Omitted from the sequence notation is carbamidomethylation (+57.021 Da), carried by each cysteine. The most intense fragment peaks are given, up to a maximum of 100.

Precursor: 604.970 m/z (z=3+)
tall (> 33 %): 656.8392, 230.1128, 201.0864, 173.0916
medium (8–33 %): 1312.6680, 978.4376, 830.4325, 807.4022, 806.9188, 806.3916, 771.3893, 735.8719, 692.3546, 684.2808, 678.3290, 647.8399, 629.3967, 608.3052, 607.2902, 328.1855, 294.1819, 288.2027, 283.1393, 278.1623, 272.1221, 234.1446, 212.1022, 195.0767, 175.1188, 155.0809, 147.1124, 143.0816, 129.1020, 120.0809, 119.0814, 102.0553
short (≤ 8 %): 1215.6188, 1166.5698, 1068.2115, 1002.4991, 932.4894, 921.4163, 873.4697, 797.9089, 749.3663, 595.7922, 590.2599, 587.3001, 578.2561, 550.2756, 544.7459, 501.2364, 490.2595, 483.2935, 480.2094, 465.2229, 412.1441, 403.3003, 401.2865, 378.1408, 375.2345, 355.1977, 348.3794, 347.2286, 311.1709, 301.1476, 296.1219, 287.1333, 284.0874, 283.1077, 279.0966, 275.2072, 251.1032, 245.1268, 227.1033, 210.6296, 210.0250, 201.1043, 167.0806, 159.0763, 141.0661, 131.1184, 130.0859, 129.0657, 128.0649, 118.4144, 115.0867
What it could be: {"AEAASAPGGVEEDPEKKK": "99%"}
PTMs: none | Elemental formula: C76H125N21O30 | Share of listed intensity explained: 59% | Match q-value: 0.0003 | Source protein: valine--tRNA ligase (AXG93_1390s1080, A0A176W9S8) | Residues: 9-26 | Neutral mass: 1811.888 Da
Assignments: 147.11 [y1], 275.21 [y2], 403.30 [y3], 629.40 [y5], 873.47 [y7], 1002.50 [y8], 1215.62 [y11], 608.31 [y11²⁺], 1312.67 [y12], 656.84 [y12²⁺], 692.35 [y13²⁺], 735.87 [y14²⁺], 771.39 [y15²⁺], 806.92 [y16²⁺], 201.09 [b2], 272.12 [b3], 501.24 [b6], 129.10 [y1-H2O], 130.09 [y1-NH3], 647.84 [y12-H2O²⁺], 797.91 [y16-H2O²⁺], 173.09 [a2], 115.09 [internal AA-CO], 141.07 [internal AS-H2O], 143.08 [internal AA], 155.08 [internal PG], 159.08 [internal AS], 212.10 [internal PGG], 227.10 [internal PE], 230.11 [internal AAS], 283.14 [internal APGG], 301.15 [internal AASA], 311.17 [internal PGGV], 355.20 [internal PEK], 483.29 [internal PEKK], 102.06 [imm. E]

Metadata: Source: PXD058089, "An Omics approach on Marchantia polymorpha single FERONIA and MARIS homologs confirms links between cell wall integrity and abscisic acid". The sample was obtained from Marchantia polymorpha. Sample details: run type: fraction series; material: thallus with rhizoids; pooled conditions: Tak-1, Tak-2, Mpfer-1, Mpmri-1; extract: strong cation exchange fractionation; fraction: SCX fraction 5. The digestion used trypsin. Which instrument and fragmentation? Q Exactive Plus and HCD.